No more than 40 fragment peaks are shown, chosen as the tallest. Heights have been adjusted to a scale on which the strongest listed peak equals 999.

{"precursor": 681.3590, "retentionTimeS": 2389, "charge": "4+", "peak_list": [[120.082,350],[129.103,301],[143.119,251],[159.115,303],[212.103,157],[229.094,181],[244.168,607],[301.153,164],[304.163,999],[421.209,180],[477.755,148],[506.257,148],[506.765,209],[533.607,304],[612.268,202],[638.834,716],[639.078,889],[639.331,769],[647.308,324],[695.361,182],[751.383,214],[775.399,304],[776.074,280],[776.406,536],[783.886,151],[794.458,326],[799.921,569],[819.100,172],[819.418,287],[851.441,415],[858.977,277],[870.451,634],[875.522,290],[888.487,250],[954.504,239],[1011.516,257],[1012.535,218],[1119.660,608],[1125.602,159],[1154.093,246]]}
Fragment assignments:
- 143.12: a(2)
- 212.10: int(PN)
- 304.16: y(2)
- 506.26: b(9)++
- 533.61: y(14)+++
- 612.27: int(PNVGED)
- 638.83: y(22)++++
- 639.33: b(6)
- 647.31: y(5)
- 695.36: y(18)+++
- 751.38: y(13)++
- 775.40: y(6)
- 776.07: y(20)+++
- 776.41: y(20)+++ isotope
- 799.92: y(14)++
- 819.10: y(21)+++
- 851.44: y(22)+++
- 870.45: y(23)+++
- 888.49: y(7)
- 1011.52: b(9)
Leading candidate: LGPEEITRDIPNVGEDVLKDLDER
Conf.: high
Modifications: none
Chemical formula: C116H192N32O43
Calculated monoisotopic mass: 2721.3821 Da
Share of listed intensity explained: 56%
Bond coverage: 12 of 23
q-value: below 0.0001
Protein match: DNA-directed RNA polymerase subunit beta (rpoB, A0A8S0VVU2)
Residues whose order the peaks leave open: E5-I6, T7-D9, N12-V17, D20-D22, E23-R24

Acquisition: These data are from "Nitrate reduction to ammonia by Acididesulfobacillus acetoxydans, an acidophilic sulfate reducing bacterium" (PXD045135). The sample originates from Acididesulfobacillus acetoxydans. Recorded for this sample: strain: DSM 29876; material: cells; medium: anoxic basal medium with glycerol and yeast extract; time: mid-exponential phase; treatment: nitrate as electron acceptor (20 mM nitrate). Digested with trypsin. These are HCD spectra acquired on Orbitrap Exploris 480.